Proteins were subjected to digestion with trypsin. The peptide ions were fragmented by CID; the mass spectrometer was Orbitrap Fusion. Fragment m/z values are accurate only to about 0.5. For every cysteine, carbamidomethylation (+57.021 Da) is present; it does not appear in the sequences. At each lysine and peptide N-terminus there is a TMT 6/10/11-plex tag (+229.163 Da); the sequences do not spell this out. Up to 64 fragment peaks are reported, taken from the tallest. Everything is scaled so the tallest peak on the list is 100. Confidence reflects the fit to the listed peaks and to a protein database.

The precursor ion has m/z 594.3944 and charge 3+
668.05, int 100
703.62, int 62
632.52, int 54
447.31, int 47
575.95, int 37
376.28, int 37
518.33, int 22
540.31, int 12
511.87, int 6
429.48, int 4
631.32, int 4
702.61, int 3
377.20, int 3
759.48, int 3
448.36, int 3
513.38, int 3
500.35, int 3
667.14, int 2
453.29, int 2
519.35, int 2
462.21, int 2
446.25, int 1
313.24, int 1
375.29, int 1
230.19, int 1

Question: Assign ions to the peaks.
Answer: y1 376.28 | y2 447.31 | y3 518.33 | y4 631.32 | y5 702.61 | y6 759.48 | b3 513.38 | b8^2 511.87 | b9^2 540.31 | b10^2 575.95 | b11^2 632.52 | b12^2 668.05 | b13^2 703.62 | y3-H2O 500.35 | y1 iso1 377.20 | y2 iso1 448.36 | y3 iso1 519.35

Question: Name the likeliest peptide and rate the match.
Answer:
  LAVPLSLVGALAAK (99%)

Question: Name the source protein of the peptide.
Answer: Phosphoenolpyruvate synthase (PAPYR_4885, A0ABQ8UKY7), residues 459 to 472 (other genes whose proteins hold it: 1).

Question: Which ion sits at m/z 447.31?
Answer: m/z 447.31 is y2: the last 2 residues (AK), charge 1+.

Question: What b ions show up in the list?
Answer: b3, b8, b9, b10, b11, b12 and b13.

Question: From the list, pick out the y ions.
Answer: y1, y2, y3, y4, y5 and y6.